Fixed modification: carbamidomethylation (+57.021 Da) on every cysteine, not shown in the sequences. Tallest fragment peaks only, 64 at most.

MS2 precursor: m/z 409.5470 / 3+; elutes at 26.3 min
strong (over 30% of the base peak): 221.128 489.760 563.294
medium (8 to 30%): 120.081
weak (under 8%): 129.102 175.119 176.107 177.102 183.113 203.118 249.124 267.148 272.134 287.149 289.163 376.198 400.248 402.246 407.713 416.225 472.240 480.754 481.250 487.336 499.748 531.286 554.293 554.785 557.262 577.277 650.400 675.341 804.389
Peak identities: 175.119 [y1 +R], 289.163 [y2 +N], 402.246 [y3 +L], 531.286 [y4 +E], 675.341 [y6 +GS], 416.225 [y7++ +R], 489.760 [y8++ +F], 563.294 [y9++ +F], 249.124 [b2 +TF], 272.134 [y2-NH3], 407.713 [y7-NH3++], 480.754 [y8-H2O++], 481.250 [y8-NH3++], 554.293 [y9-H2O++], 554.785 [y9-NH3++], 221.128 [a2], 120.081 [Imm-F]
Suggested sequence: TFFRGSELNR (confidence 99%)
Precursor neutral mass: 1225.619 Da; Stretches of unproven order: G5-S6

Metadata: Sample details: run type: standard. Spectra were acquired by HCD fragmentation. The sample consists of synthetic peptides.